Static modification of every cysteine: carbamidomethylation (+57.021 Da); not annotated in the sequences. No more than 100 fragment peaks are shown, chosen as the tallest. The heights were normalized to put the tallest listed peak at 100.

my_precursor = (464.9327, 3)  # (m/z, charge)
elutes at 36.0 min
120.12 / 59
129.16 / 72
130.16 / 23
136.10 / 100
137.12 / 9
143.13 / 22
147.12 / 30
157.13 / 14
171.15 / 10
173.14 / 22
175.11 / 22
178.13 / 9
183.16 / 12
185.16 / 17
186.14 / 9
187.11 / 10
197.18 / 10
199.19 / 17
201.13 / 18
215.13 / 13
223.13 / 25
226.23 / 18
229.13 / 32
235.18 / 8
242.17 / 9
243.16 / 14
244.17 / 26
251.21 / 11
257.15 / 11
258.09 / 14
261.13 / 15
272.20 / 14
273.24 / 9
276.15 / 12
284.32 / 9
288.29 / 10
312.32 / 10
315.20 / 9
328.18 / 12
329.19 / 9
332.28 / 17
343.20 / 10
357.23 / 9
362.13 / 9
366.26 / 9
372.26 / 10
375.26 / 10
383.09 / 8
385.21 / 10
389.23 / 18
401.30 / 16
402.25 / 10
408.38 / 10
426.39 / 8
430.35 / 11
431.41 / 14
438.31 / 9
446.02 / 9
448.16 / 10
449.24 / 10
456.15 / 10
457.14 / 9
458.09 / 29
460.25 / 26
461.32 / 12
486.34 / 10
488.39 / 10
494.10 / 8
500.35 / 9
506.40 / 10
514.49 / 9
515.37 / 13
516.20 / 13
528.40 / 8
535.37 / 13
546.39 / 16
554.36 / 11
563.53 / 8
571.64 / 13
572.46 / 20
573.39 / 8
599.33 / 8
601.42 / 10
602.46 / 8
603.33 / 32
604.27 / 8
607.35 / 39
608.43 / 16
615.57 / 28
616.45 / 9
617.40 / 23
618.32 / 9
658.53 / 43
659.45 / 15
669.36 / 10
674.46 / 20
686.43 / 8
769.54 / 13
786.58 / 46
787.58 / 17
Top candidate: YSLDKQGSLIIR
Posterior probability: 99%
Runners-up: none found
Cleavages seen: 11 of 11; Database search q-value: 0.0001; Species: Exaiptasia diaphana; Precursor neutral mass: 1391.776 Da; Residues the ladder does not order: none
Ions assigned:
| m/z | ion |
|---|---|
| 136.10 | imm(Y) |
| 175.11 | y1 |
| 223.13 | a2 |
| 251.21 | b2 |
| 288.29 | y2 |
| 401.30 | y3 |
| 458.09 | y8++ |
| 514.49 | y4 |
| 515.37 | y9++ |
| 601.42 | y5 |
| 607.35 | b5 |
| 608.43 | b5 isotope |
| 615.57 | y11++ |
| 658.53 | y6 |
| 659.45 | y6 isotope |
| 786.58 | y7 |
| 787.58 | y7 isotope |

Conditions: Sample: Exaiptasia diaphana. Recorded for this sample: material: host tissue fraction (symbionts removed). Proteolysis: trypsin. Instrument: Orbitrap Fusion Lumos (fragmentation by HCD). Fragment m/z values are accurate only to about 0.5.